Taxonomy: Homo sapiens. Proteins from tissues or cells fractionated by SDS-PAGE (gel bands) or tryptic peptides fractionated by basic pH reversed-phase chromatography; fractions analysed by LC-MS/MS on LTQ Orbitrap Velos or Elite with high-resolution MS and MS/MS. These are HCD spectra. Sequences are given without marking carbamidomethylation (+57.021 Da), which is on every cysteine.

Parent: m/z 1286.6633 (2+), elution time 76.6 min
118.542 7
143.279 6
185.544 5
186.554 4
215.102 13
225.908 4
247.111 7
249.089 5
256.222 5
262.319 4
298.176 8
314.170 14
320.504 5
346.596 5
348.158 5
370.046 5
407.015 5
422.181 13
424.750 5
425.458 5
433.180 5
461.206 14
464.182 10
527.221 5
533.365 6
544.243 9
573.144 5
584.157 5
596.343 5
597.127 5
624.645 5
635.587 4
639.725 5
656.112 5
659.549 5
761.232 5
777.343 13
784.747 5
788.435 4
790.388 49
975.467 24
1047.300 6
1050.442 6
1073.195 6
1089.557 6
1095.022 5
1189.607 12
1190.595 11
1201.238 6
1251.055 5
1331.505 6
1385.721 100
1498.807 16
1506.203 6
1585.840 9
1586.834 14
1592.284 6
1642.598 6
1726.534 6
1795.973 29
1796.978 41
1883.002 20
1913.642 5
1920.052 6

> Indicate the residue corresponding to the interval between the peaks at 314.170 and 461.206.
For a gap of 147.036, the match is methionine (M) with oxidation, with residue mass 147.035.

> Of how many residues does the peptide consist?
It contains 24 residues.

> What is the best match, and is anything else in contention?
DVVM[+15.9949]TQSPLSLPVTLGQPASISCR
How sure: secure

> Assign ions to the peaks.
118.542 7 ?
143.279 6 ?
185.544 5 ?
186.554 4 ?
215.102 13 b2
225.908 4 ?
247.111 7 VM[+15.9949] internal
249.089 5 M[+15.9949]T internal
256.222 5 ?
262.319 4 ?
298.176 8 SPL internal
314.170 14 b3
320.504 5 ?
346.596 5 ?
348.158 5 VM[+15.9949]T internal
370.046 5 ?
407.015 5 ?
422.181 13 y3
424.750 5 ?
425.458 5 ?
433.180 5 ?
461.206 14 b4
464.182 10 M[+15.9949]TQS internal
527.221 5 ?
533.365 6 ?
544.243 9 b5-H2O
573.144 5 ?
584.157 5 ?
596.343 5 PVTLGQ internal
597.127 5 ?
624.645 5 ?
635.587 4 ?
639.725 5 ?
656.112 5 ?
659.549 5 ?
761.232 5 ?
777.343 13 b7
784.747 5 ?
788.435 4 ?
790.388 49 y7
975.467 24 y9
1047.300 6 ?
1050.442 6 ?
1073.195 6 ?
1089.557 6 ?
1095.022 5 ?
1189.607 12 y11
1190.595 11 ?
1201.238 6 ?
1251.055 5 ?
1331.505 6 ?
1385.721 100 y13
1498.807 16 y14
1506.203 6 ?
1585.840 9 y15
1586.834 14 y15 isotope
1592.284 6 ?
1642.598 6 ?
1726.534 6 ?
1795.973 29 y17
1796.978 41 y17 isotope
1883.002 20 y18
1913.642 5 ?
1920.052 6 ?

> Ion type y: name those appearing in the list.
y3, y7, y9, y11, y13, y14, y15, y17 and y18.